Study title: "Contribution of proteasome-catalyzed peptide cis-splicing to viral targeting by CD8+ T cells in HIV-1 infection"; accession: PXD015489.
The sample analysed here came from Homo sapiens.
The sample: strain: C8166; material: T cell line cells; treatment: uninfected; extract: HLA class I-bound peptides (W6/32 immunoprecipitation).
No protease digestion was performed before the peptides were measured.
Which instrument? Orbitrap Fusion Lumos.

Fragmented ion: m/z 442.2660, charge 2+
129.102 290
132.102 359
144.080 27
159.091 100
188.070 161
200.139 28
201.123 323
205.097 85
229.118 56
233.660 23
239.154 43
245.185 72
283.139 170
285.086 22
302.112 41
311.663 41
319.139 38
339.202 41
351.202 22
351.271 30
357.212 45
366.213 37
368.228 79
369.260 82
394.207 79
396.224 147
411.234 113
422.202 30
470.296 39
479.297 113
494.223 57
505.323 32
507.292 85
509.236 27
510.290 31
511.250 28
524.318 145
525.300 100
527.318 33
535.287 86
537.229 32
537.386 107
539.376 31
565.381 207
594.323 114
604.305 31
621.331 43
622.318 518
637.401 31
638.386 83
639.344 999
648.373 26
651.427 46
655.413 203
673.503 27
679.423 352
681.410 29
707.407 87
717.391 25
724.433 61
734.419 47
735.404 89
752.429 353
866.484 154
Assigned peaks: y1+ +L = 132.102, y2+ +I = 245.185, y5+ +PAN = 527.318, y6+ +K = 655.413, b2+ +DL = 229.118, b3+ +K = 357.212, b5+ +PA = 525.300, b6+ +N = 639.344, b7+ +I = 752.429, y5-NH3+ = 510.290, y6-NH3+ = 638.386, b3-H2O+ = 339.202, b5-H2O+ = 507.292, b6-H2O+ = 621.331, b6-NH3+ = 622.318, b6-NH3++ = 311.663, b7-H2O+ = 734.419, b7-NH3+ = 735.404, a2+ = 201.123, a7+ = 724.433, PAN internal = 283.139, PANI internal = 396.224, KPAN internal = 411.234
Ranking:
1. DLKPANIL - 85%
2. DLKPANLL - 15%
The I/L forms fit the peaks equally well.
Formula: C40H70N10O12; Precursor error: -0.0 ppm; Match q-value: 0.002; Observed mass: 882.517 Da